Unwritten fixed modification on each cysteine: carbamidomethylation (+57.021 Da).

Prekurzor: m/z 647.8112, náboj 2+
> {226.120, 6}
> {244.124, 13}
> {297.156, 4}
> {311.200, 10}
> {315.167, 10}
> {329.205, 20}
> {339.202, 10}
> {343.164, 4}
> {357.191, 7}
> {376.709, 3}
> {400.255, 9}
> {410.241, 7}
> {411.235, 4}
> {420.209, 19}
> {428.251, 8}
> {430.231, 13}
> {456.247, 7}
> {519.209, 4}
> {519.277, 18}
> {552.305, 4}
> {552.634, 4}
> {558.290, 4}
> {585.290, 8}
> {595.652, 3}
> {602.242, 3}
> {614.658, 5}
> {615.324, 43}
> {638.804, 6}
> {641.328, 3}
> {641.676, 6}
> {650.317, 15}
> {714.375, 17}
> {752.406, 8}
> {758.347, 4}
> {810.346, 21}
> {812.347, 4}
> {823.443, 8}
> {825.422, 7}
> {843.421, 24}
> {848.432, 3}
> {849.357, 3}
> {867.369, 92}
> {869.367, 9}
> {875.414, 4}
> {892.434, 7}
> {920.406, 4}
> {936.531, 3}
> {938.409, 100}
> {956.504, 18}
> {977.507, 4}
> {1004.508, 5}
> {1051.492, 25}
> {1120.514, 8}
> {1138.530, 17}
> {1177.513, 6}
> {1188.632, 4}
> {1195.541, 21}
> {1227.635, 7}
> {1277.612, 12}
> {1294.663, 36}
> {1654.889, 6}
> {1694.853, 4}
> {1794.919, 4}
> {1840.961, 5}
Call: VGSIAGCMVTDGK
Conf.: 99%
Error: +1.7 ppm | Intensity explained: 50% | Cleavages seen: 9 of 12 | Taxon: Flavobacterium johnsoniae | Order not fixed by the main ion series: T10-K13
Identified fragments: 226.120 (b3-H2O) | 339.202 (b4-H2O) | 400.255 (a5) | 410.241 (b5-H2O) | 420.209 (y4) | 428.251 (b5) | 519.277 (y5) | 638.804 (precursor-H2O++) | 650.317 (y6) | 810.346 (y7) | 849.357 (y8-H2O) | 867.369 (y8) | 875.414 (b9) | 920.406 (y9-H2O) | 938.409 (y9) | 1051.492 (y10) | 1120.514 (y11-H2O) | 1138.530 (y11) | 1195.541 (y12)

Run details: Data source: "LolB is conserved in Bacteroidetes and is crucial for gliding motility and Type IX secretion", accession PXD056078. Organism(s): Flavobacterium johnsoniae. Proteins were proteolysed with trypsin. Run on timsTOF Pro.